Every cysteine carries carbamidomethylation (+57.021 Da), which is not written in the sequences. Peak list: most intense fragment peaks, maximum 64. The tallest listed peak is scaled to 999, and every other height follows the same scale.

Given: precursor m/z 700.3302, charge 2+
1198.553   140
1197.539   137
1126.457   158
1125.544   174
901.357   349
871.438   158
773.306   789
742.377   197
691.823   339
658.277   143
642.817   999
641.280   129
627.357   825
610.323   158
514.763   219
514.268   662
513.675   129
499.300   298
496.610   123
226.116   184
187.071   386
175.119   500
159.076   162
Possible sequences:
1. DAADREDQPQVR	very strong, 99%
PTMs: none | Molecular formula: C55H90N20O23 | Precursor error: -2.1 ppm | Bonds covered: 9 of 11 | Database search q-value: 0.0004 | Observed mass: 1398.646 Da | Cleavage: one end was not made by the enzyme | Order taken from the database: A3-D4, P9-Q10
Peak annotations:
- 642.82: y11(2+)
- 627.36: y5
- 773.31: b7
- 514.27: y8(2+)
- 175.12: y1
- 187.07: b2
- 901.36: b8
- 691.82: prec-NH3(2+)
- 499.30: y4
- 742.38: y6
- 226.12: QP internal
- 1125.54: y9-NH3
- 159.08: a2
- 1126.46: b10
- 610.32: y5-NH3
- 871.44: y7
- 658.28: b6

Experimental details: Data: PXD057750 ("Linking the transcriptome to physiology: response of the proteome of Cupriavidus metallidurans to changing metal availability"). This sample is of Cupriavidus metallidurans CH34 origin. Experimental condition: medium: Tris-buffered mineral salt medium with sodium gluconate. Digest: trypsin. Data were collected with HCD fragmentation on Orbitrap Exploris 480.